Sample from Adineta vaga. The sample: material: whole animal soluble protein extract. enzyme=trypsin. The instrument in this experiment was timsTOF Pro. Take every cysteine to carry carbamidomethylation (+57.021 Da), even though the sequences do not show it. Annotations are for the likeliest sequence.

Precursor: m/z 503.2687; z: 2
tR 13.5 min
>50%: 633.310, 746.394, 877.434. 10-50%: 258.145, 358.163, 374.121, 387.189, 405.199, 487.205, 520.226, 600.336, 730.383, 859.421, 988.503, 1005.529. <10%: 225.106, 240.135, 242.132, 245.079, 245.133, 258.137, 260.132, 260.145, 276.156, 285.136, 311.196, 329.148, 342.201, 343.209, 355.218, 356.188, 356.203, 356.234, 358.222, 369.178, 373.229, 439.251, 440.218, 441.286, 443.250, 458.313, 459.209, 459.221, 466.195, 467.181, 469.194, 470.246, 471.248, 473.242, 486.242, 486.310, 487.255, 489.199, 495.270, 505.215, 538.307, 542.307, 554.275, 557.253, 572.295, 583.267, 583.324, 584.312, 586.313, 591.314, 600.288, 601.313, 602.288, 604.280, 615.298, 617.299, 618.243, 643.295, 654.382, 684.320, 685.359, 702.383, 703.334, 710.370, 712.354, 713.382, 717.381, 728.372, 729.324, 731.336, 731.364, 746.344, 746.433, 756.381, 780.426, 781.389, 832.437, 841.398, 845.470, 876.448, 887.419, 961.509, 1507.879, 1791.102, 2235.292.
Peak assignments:
276.16  y2 +EK
405.20  y3 +E
520.23  y4 +D
633.31  y5 +I
746.39  y6 +I
877.43  y7 +M
260.15  b2 +KM
373.23  b3 +I
486.31  b4 +I
730.38  b6 +DE
859.42  b7 +E
258.15  y2-18
387.19  y3-18
615.30  y5-18
242.13  b2-18
355.22  b3-18
356.20  b3-17
583.32  b5-18
584.31  b5-17
458.31  a4
702.38  a6
1005.53  prec
245.08  internal DE
245.13  internal MI
342.20  internal IID
358.16  internal IDE
374.12  internal DEE
471.25  internal IIDE
473.24  internal MIID
487.21  internal IDEE
Peptide candidates:
#1 KMIIDEEK (99%)
Mods: none; Formula: C43H76N10O15S; Calculated mass: 1004.5212 Da; Backbone bonds with an ion: 7 of 7; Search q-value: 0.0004